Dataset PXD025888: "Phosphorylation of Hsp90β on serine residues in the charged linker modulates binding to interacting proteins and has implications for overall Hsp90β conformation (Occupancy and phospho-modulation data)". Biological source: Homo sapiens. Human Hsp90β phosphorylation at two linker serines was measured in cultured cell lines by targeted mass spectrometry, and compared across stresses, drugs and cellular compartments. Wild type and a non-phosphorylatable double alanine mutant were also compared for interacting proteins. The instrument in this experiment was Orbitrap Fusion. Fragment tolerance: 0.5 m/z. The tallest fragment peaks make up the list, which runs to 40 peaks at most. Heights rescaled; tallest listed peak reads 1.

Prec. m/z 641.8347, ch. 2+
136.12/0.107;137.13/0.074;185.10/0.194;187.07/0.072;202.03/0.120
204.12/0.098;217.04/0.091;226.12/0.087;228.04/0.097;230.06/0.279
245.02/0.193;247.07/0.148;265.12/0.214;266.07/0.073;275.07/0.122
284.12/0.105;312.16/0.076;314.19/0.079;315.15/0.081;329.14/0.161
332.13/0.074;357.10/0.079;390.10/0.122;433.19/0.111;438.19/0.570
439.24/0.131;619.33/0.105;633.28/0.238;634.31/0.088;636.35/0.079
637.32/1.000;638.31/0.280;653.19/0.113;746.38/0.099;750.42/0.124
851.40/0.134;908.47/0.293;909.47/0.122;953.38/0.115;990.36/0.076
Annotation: -
Rank 1: not identified